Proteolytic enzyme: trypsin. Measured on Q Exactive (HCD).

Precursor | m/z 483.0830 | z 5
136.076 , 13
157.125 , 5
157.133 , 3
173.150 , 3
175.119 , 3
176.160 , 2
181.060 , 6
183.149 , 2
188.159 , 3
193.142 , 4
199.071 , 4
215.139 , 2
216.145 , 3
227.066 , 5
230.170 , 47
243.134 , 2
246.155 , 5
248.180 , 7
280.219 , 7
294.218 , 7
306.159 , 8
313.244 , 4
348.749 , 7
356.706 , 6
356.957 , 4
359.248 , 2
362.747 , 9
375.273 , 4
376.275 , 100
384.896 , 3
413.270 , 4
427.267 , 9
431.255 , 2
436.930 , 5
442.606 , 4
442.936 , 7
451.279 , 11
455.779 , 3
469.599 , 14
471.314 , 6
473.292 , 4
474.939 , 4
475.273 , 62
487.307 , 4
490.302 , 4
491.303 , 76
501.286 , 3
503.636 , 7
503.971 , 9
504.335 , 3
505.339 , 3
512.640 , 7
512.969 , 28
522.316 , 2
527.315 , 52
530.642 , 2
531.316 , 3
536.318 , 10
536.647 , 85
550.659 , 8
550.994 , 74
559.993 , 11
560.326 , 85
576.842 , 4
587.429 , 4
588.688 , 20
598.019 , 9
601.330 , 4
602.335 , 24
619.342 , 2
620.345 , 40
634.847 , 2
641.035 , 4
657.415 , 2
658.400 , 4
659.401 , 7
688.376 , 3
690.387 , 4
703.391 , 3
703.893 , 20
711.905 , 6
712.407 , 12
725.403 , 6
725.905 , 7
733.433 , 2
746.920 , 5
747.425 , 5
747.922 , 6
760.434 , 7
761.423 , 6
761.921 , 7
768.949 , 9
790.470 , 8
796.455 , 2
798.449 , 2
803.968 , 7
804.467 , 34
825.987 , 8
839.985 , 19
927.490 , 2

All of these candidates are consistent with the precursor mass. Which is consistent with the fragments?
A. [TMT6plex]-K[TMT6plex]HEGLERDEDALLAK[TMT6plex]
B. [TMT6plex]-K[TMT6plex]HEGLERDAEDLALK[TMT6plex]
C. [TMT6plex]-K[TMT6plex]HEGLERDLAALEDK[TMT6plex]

Final answer: C, [TMT6plex]-K[TMT6plex]HEGLERDLAALEDK[TMT6plex].

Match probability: 99%
Matched peaks:
215.139: int(LE-CO)
230.170: intact tag
243.134: int(LE)
246.155: y2²⁺
294.218: b1²⁺
359.248: y1-NH3
362.747: b2²⁺
376.275: y1
384.896: b6³⁺
427.267: b3²⁺
436.930: b7³⁺
455.779: b4²⁺
473.292: y2-H2O
475.273: b8³⁺
491.303: y2
501.286: y11³⁺
512.969: b9³⁺
536.647: b10³⁺
560.326: b11³⁺
576.842: b6²⁺
587.429: b1
598.019: b12³⁺
602.335: y3-H2O
620.345: y3
641.035: b13³⁺
703.893: b8-NH3²⁺
712.407: b8²⁺
733.433: y4
760.434: b9-NH3²⁺
768.949: b9²⁺
804.467: y5
839.985: b11²⁺